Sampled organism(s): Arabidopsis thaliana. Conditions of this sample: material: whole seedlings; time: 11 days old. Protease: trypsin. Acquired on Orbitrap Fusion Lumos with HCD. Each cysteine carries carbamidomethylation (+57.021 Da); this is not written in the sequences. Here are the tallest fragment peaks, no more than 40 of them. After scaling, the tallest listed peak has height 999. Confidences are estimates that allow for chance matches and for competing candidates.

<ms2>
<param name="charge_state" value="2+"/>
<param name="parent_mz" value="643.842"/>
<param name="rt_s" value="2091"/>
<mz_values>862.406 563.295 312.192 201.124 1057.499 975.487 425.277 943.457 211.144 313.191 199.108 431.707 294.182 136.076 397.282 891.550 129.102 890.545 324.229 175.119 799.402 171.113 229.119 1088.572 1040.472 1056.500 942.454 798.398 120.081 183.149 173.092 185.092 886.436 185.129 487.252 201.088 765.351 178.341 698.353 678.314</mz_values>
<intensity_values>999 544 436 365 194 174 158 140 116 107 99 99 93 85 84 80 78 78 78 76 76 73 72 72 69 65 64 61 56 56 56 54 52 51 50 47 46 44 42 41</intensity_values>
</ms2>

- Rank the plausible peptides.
  TPLLPSDPYQR, 0.99

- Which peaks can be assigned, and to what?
  m/z 136.08: Imm-Y
m/z 171.11: a2
m/z 175.12: y1
m/z 183.15: int. PL-CO
m/z 185.09: int. PS
m/z 199.11: b2
m/z 211.14: int. PL
m/z 294.18: b3-H2O
m/z 312.19: b3
m/z 324.23: int. PLL
m/z 397.28: a4
m/z 425.28: b4
m/z 431.71: y7²⁺
m/z 563.30: y4
m/z 678.31: y5
m/z 765.35: y6
m/z 862.41: y7
m/z 975.49: y8
m/z 1088.57: y9

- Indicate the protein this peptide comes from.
  Glutathione S-transferase U25 (GSTU25, Q9SHH7), residues 82 to 92 (shared; other genes: 1).

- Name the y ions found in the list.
  y1, y4, y5, y6, y7, y8 and y9.

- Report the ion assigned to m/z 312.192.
  m/z 312.192 is assigned as b3, that is, the first 3 residues (TPL), charge 1+.

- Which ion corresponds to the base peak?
  m/z 862.406 is due to y7, that is, the last 7 residues (PSDPYQR), charge 1+.